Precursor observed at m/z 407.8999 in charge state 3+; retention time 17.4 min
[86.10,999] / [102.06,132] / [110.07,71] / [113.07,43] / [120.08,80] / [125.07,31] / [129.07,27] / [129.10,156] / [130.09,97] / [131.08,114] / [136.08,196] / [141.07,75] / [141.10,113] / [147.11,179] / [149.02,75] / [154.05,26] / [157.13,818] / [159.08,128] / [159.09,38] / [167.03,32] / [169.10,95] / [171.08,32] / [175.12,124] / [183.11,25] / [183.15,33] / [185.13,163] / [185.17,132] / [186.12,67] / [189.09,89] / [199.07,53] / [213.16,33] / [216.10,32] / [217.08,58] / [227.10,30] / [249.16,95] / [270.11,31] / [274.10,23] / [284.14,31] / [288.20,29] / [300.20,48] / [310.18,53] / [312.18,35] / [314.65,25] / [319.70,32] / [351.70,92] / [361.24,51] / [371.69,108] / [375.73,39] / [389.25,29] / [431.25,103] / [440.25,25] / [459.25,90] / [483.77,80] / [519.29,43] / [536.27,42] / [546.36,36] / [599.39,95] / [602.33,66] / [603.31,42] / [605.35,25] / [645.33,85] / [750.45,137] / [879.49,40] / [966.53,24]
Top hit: AIASEGFK[Carbamidomethyl]TLK [90%]
Mods: carbamidomethylation on K8
Calculated monoisotopic mass: 1220.6765 Da
Bonds covered: 7 of 10
Protein's organism: Aliivibrio salmonicida
Order not fixed by the main ion series: A1-I2, G6-F7, T9-L10
Marked peaks: imm(L/I) = 86.10; imm(E) = 102.06; imm(F) = 120.08; y1-H2O = 129.10; y1-NH3 = 130.09; AS-CO internal = 131.08; AS-H2O internal = 141.07; y1 = 147.11; a2 = 157.13; AS internal = 159.08; b2 = 185.13; SE-CO internal = 189.09; SE-H2O internal = 199.07; SE internal = 217.08; SEG internal = 274.10; y3 = 361.24; y6^2 = 375.73; y7-H2O^2 = 431.25; y7^2 = 440.25; y8^2 = 483.77; y9^2 = 519.29; y4 = 546.36; y6 = 750.45; y7 = 879.49; y8 = 966.53

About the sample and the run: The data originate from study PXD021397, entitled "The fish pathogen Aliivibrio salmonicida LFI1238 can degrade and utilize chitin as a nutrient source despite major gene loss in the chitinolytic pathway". The sample material stems from Aliivibrio salmonicida LFI1238. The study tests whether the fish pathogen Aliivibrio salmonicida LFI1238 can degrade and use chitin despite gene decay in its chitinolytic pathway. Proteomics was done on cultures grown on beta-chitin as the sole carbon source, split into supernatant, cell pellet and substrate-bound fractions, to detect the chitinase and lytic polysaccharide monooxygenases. Experimental condition: strain: LFI1238; medium: minimal medium with 1% beta-chitin as sole carbon source; time: mid-exponential phase. enzyme=trypsin. MS instrument: Q Exactive | fragmentation: HCD.